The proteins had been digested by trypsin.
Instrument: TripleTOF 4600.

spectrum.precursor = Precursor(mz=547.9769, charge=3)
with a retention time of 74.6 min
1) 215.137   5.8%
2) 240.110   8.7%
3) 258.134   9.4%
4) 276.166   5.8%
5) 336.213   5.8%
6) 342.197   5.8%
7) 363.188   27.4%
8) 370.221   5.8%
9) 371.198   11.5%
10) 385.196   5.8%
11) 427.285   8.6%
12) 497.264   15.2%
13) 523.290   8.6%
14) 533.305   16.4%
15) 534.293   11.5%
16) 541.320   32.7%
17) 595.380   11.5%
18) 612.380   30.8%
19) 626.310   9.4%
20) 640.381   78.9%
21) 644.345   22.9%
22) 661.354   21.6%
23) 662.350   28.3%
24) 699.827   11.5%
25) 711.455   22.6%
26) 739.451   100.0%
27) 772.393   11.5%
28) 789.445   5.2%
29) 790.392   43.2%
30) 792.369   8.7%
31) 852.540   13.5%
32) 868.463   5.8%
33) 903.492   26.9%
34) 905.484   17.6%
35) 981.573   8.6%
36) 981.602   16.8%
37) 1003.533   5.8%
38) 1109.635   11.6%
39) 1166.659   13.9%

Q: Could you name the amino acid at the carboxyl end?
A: K (lysine).

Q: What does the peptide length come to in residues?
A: Residue count: 15.

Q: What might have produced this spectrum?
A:
1) RPLSSVVLEQGISEK (very high)

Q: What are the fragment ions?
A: 363.188: y3 | 661.354: y6 | 790.392: y7 | 903.492: y8 | 541.320: b5 | 640.381: b6 | 739.451: b7 | 370.221: b7 2+ | 852.540: b8 | 981.573: b9 | 1109.635: b10 | 1166.659: b11 | 772.393: y7-H2O | 523.290: b5-H2O | 711.455: a7